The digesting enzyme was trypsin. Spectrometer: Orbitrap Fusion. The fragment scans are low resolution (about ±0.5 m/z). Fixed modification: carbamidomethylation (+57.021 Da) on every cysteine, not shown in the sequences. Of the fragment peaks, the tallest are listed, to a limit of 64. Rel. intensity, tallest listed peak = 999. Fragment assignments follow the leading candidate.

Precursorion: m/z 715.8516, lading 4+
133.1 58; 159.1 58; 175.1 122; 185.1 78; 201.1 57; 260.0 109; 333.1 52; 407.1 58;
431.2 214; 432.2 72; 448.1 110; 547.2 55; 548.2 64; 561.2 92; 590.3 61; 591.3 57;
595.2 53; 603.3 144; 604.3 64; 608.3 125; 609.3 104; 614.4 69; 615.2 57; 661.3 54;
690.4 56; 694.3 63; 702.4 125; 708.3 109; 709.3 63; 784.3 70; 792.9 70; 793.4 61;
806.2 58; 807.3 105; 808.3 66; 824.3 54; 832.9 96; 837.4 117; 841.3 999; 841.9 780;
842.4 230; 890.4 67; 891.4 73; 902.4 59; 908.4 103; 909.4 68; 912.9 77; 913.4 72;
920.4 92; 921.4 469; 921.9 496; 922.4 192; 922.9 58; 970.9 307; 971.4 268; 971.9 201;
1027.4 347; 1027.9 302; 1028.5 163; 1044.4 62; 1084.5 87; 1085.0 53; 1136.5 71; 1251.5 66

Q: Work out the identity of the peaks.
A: 159.1 immonium W; 175.1 y1; 260.0 b2; 431.2 y3; 432.2 b4; 547.2 b5; 561.2 y15³⁺; 603.3 y5; 604.3 y5 iso1; 694.3 b6; 702.4 y6; 708.3 b13-H2O²⁺ or b13-NH3²⁺; 792.9 y14²⁺; 807.3 b7; 808.3 b7 iso1; 832.9 y15-NH3²⁺ or y15-H2O²⁺; 841.3 y15²⁺; 920.4 b8; 921.9 y16²⁺; 970.9 y17²⁺; 1027.4 y18²⁺; 1084.5 y19²⁺

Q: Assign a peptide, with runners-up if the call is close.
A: VCGDDFLLVCPGVRPSWAEVGDQKR (prob. 99%)

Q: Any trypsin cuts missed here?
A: 1 found, after K24.

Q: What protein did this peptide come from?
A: Orotidine 5'-phosphate decarboxylase (pyrF, Q119B9), residues 172 to 196.

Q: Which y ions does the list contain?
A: y1, y3, y5, y6, y14, y15, y16, y17, y18 and y19.